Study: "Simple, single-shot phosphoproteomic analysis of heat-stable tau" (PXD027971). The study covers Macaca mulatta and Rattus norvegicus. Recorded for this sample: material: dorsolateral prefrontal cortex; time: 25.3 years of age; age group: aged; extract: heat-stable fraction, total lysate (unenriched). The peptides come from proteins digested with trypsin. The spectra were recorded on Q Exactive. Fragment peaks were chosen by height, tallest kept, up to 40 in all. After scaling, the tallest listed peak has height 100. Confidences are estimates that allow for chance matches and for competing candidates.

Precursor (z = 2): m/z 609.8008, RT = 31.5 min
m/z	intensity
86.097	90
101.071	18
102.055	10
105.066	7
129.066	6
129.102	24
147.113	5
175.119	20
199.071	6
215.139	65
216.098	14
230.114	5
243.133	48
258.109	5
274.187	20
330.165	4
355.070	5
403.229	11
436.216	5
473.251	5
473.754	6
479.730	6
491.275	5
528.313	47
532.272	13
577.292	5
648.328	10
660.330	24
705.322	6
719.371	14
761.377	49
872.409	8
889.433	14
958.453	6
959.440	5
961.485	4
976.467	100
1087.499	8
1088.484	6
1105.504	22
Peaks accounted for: 86.097 is imm(L/I); 101.071 is imm(Q); 102.055 is imm(E); 175.119 is y1; 215.139 is a2; 216.098 is internal-SQ; 230.114 is internal-QT; 243.133 is b2; 258.109 is internal-QE; 274.187 is y2; 330.165 is b3; 403.229 is y3; 436.216 is y7-H2O²⁺; 479.730 is y8-H2O²⁺; 532.272 is y4; 660.330 is y5; 761.377 is y6; 872.409 is y7-NH3; 889.433 is y7; 958.453 is y8-H2O; 959.440 is y8-NH3; 976.467 is y8; 1087.499 is y9-H2O; 1088.484 is y9-NH3; 1105.504 is y9
Proposed sequence: IESQTQEEVR (99%)
Modifications: none | Formula: C49H83N15O21 | Explained intensity: 79% | Cleavages seen: 9 of 9 | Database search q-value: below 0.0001 | Measured neutral mass: 1217.587 Da | Residues the ladder does not order: none